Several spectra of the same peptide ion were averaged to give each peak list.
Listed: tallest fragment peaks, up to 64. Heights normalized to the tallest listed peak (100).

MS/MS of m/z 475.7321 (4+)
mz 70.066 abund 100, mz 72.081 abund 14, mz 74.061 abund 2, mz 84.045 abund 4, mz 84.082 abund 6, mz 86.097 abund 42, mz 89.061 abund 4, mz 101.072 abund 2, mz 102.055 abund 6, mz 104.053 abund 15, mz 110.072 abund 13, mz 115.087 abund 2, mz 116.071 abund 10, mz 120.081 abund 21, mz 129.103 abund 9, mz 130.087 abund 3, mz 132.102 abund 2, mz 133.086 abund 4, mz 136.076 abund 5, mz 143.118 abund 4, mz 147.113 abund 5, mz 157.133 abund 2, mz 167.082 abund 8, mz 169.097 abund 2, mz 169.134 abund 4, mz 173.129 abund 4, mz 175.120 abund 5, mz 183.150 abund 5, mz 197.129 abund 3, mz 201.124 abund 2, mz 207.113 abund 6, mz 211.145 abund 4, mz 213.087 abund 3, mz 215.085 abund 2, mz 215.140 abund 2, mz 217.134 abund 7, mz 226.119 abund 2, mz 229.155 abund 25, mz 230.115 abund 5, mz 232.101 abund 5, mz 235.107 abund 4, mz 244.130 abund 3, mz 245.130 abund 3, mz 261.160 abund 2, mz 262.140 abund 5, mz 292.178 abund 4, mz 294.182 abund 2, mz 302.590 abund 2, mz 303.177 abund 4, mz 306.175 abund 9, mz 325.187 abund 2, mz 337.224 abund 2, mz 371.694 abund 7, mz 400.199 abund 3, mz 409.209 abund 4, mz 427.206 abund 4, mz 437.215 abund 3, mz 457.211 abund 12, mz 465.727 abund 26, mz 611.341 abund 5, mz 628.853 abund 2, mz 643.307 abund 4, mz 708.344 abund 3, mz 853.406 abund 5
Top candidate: RLFGHMMGMPVSFFDK (confidence 0.99)
PTMs: none; Elemental formula: C87H130N22O20S3; Organism: Escherichia coli
Peaks accounted for: immonium P at 70.066, immonium L/I at 86.097, b8 2+ at 465.727, immonium F at 120.081, immonium M at 104.053, immonium V at 72.081, immonium H at 110.072, b8-NH3 2+ at 457.211, y1-H2O at 129.103, b5 2+ at 306.175, b6 2+ at 371.694, internal-SF-CO at 207.113, immonium K-NH3 at 84.082, b5 at 611.341, y1 at 147.113, y2 at 262.140, y5 at 643.307, y3 at 409.209, internal-SF at 235.107, internal-PV-CO at 169.134, b7 2+ at 437.215, y1-NH3 at 130.087, y2-H2O at 244.130, internal-PV at 197.129, y1 2+ at 74.061, internal-LF at 261.160

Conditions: The sample is from Escherichia coli. Fragmented using HCD.